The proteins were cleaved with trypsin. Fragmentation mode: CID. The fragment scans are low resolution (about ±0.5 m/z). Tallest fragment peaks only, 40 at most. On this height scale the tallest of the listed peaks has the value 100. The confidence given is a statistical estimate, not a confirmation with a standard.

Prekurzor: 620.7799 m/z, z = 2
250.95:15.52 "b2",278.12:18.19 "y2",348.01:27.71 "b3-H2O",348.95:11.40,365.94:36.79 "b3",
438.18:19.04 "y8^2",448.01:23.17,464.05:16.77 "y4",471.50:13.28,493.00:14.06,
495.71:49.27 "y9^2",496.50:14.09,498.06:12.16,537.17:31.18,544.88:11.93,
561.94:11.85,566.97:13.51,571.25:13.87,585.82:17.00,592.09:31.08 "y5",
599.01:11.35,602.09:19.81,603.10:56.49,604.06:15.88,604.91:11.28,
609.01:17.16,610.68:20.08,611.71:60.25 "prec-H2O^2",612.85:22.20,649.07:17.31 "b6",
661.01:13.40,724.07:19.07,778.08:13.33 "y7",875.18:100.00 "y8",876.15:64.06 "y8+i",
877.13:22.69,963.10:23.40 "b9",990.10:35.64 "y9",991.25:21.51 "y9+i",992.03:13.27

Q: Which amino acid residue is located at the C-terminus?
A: Lysine (K).

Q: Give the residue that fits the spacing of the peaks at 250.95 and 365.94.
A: The gap is 114.99, which matches aspartate (D), residue mass 115.03.

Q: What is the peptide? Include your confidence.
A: YSDPSVQADMK
Assignment confidence: high

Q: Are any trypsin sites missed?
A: None were missed.

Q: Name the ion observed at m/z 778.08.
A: Assignment for m/z 778.08: y7, i.e. the last 7 residues (SVQADMK), charge 1+.

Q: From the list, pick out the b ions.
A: b2, b3, b6 and b9.

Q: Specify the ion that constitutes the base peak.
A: The peak at m/z 875.18 is assigned to y8, which represents the last 8 residues (PSVQADMK), charge 1+.